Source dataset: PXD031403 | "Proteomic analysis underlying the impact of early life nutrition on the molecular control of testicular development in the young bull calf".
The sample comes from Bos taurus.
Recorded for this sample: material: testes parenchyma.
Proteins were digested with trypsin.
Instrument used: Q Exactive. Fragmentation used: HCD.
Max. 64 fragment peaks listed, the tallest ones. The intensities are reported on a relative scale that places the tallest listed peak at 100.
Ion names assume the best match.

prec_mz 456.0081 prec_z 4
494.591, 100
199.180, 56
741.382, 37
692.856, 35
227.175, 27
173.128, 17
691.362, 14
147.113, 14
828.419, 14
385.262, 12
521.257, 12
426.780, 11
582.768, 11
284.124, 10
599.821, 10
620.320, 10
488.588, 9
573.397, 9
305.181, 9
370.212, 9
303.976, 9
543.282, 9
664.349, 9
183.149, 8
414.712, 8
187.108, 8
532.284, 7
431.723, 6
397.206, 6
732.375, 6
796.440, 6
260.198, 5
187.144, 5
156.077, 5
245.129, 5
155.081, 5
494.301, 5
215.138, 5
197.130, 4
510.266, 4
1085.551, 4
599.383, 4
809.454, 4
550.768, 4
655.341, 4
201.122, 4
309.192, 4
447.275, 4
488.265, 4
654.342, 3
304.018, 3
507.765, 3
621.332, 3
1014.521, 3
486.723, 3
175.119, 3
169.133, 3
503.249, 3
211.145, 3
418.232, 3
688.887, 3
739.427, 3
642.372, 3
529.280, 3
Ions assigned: 147.113 y1, 305.181 y3, 521.257 y5, 620.320 y6, 691.362 y7, 828.419 y8, 414.712 y8++, 1014.521 y9, 507.765 y9++, 1085.551 y10, 543.282 y10++, 599.821 y11++, 664.349 y12++, 692.856 y13++, 741.382 y14++, 494.591 y14+++, 532.284 y15+++, 227.175 b2, 503.249 y5-H2O, 655.341 y12-H2O++, 732.375 y14-H2O++, 642.372 b12-NH3++, 199.180 a2, 155.081 internal PG, 183.149 internal LP-CO, 187.108 internal VS, 211.145 internal LP, 284.124 internal PGE, 397.206 internal LPGE, 654.342 internal PGELAK(cm)
Putative peptide: LLLPGELAK(cm)HAVSEGTK (confidence 75%)
Measured neutral mass: 1820.003 Da